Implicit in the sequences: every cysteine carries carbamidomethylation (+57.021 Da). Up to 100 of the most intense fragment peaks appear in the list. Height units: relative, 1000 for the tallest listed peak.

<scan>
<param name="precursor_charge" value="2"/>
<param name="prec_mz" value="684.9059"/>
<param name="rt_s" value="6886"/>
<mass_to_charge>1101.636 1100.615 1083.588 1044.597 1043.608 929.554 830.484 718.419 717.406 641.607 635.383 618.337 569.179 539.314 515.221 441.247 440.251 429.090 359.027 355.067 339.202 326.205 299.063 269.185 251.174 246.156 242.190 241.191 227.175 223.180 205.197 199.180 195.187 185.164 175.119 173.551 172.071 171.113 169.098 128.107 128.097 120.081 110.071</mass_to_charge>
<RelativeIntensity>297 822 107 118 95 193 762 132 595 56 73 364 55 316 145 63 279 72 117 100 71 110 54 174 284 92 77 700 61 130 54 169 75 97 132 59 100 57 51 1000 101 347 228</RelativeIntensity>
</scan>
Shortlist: {"(ac)-LLGNVLVCVLAR": 0.75}
Measured neutral mass: 1367.797 Da
Fragment annotation:
mz,ion
128.107,a1
1100.615,y10
830.484,y7
241.191,a2
717.406,y6
618.337,y5
539.314,b5
251.174,b2-H2O
440.251,b4
929.554,y8
269.185,b2
175.119,y1
326.205,b3
1083.588,y10-NH3
172.071,int. GN
1043.608,y9
246.156,y2
635.383,b6-NH3
171.113,int. LG

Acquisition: The sample derives from Homo sapiens. The sample: material: wound fluid; clinical group: fingertip amputation wound; treatment: silicone finger cap. Proteolytic enzyme: trypsin. The data come from Q Exactive HF.